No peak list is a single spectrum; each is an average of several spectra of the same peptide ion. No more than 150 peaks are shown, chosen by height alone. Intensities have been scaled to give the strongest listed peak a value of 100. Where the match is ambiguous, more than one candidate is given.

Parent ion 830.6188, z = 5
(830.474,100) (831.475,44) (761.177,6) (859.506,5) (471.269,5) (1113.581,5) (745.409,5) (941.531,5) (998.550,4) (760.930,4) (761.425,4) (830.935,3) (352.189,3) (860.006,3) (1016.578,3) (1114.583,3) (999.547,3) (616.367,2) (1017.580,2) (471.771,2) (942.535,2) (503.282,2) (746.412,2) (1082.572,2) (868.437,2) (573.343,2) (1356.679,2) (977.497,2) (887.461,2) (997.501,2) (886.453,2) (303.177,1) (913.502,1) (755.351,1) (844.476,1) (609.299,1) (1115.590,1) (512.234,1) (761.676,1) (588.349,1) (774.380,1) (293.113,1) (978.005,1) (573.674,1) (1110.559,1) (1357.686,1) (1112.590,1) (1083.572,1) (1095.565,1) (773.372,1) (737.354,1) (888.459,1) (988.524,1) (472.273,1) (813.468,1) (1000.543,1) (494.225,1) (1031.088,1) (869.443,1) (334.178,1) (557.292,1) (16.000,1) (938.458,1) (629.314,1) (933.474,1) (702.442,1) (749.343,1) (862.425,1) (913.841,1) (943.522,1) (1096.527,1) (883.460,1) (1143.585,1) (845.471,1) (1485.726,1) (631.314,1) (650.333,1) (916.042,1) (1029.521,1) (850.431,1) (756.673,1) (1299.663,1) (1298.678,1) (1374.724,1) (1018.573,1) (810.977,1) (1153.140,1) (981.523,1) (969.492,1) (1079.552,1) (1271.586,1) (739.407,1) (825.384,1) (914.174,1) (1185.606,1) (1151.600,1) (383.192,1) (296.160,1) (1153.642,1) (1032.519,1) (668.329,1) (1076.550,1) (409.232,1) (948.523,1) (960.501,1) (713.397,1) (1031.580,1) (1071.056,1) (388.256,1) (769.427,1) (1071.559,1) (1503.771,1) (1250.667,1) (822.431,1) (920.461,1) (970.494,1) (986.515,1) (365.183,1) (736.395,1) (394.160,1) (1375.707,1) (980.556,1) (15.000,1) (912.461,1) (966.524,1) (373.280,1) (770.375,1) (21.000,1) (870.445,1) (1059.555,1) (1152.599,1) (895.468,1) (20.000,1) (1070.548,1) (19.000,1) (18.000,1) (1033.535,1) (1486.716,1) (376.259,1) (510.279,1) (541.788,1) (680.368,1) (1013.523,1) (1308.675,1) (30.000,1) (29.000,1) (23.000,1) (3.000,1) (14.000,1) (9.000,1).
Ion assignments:
internal-YE 293.113
b3-H2O 296.160
b4-H2O 383.192
y3 388.256
internal-TYE 394.160
y8²⁺ 471.269
y8²⁺ M+1 471.771
y8²⁺ M+2 472.273
y4 503.282
b5-H2O 512.234
y10²⁺ 557.292
y5 616.367
b6 629.314
y11²⁺ 650.333
b7-H2O 668.329
y6 745.409
y6 M+1 746.412
b8-H2O 755.351
b8 773.372
y7 844.476
y7 M+1 845.471
y15²⁺ 850.431
b9-H2O 868.437
b9-H2O M+1 869.443
b9-H2O M+2 870.445
b9 886.453
b9 M+1 887.461
b9 M+2 888.459
y8 941.531
y8 M+1 942.535
y8 M+2 943.522
b10-H2O 981.523
y9 998.550
y9 M+1 999.547
y9 M+2 1000.543
y19-NH3²⁺ 1070.548
y19-NH3²⁺ M+1 1071.056
y19-NH3²⁺ M+2 1071.559
b11-H2O 1082.572
b11-H2O M+1 1083.572
y10-H2O 1095.565
y10 1113.581
y10 M+1 1114.583
y10 M+2 1115.590
y20²⁺ 1143.585
y11 1299.663
y12 1356.679
y12 M+1 1357.686
y13 1485.726
y13 M+1 1486.716
Best candidate: ELASEVGSLLTYEATADLETEKVTIEGWN[Deamidated]GPVEIDQIK, probability 90%
Theoretical neutral mass: 4148.0576 Da; Share of listed intensity explained: 24%; Protein: Uracil phosphoribosyltransferase (upp, P0A8F0); Residues: 30-67

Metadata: The origin of the sample is Escherichia coli. Fragmented using HCD.